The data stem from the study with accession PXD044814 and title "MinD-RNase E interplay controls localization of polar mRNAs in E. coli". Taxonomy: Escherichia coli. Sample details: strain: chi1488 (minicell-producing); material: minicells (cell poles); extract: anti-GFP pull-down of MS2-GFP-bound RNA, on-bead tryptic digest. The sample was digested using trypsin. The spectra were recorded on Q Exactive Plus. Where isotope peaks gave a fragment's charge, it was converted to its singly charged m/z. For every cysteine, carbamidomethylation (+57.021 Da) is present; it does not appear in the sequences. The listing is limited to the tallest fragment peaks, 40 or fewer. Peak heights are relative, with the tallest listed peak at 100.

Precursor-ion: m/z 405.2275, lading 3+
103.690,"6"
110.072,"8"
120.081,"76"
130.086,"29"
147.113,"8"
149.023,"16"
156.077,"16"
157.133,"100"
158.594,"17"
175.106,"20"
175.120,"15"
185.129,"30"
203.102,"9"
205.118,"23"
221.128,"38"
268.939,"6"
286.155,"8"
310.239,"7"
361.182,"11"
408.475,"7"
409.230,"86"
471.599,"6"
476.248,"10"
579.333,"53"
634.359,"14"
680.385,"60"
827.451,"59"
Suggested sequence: ALTTFTGLPHR
Confidence in the match: almost certain, 99%
Mods: none
Precursor mass error: -0.7 ppm
Backbone bonds with an ion: 6 of 10
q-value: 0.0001
Precursor neutral mass: 1212.661 Da
Order not shown by the fragments: A1-L2, G7-L8, P9-H10
Peak annotations: 110.072 -> immonium H, 120.081 -> immonium F, 157.133 -> a2, 175.106 -> int TT-CO, 175.120 -> y1, 185.129 -> b2, 203.102 -> int TT, 205.118 -> y3++, 409.230 -> y3, 579.333 -> y5, 680.385 -> y6, 827.451 -> y7